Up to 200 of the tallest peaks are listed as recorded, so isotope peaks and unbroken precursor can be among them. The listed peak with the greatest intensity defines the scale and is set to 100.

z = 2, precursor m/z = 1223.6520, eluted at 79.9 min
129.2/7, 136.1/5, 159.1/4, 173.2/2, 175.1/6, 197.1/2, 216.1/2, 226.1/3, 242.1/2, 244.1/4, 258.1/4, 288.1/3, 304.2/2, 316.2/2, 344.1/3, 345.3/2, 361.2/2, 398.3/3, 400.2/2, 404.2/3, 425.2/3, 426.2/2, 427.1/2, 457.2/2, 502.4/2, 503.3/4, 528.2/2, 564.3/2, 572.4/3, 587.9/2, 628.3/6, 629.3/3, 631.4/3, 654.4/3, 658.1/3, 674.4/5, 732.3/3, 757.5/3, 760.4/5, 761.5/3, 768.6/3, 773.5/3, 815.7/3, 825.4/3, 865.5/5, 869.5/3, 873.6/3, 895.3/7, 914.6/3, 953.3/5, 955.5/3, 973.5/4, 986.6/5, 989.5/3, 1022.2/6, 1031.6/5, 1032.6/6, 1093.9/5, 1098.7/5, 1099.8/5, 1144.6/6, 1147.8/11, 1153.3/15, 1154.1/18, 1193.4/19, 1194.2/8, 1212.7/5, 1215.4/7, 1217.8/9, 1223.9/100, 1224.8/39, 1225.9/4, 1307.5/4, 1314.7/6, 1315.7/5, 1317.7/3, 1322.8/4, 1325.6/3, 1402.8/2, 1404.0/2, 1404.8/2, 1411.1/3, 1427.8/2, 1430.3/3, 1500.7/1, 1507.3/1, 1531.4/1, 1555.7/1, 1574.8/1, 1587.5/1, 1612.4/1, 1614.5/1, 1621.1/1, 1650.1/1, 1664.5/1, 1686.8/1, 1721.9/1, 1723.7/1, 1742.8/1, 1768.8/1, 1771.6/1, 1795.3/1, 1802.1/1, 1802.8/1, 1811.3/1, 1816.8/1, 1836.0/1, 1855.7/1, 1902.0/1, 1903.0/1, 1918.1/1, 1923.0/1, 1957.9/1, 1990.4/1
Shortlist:
1. SQQLSSELDKLSQELEKVGLSK	0.90
Calculated monoisotopic mass: 2445.2962 Da | Explained intensity: 12% | Backbone bonds with an ion: 7 of 21 | Order taken from the database: S1-Q2, S5-L11, S12-L15, E16-K17, G19-K22
Fragment assignments: y(1)-H2O (129.2) | b(2) (216.1) | a(3) (316.2) | b(3) (344.1) | y(4) (404.2) | b(4) (457.2) | y(5) (503.3) | a(7) (732.3) | b(18)(2+) (1022.2) | b(10)-H2O (1098.7) | b(10)-H2O iso1 (1099.8) | b(11)-NH3 (1212.7) | y(11) (1217.8) | b(13)-NH3 (1427.8) | b(14)-H2O (1555.7) | b(15) (1686.8)

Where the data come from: The sample derives from Mus musculus. Sample conditions: strain: TX1072 female embryonic stem cell line or derived clone; material: embryonic stem cell nuclear extract; extract: anti-FLAG immunoprecipitation, on-bead digest. The sample was digested using trypsin. Mass spectrometer Orbitrap Fusion, fragmentation HCD. The fragment scans are low resolution (about ±0.5 m/z).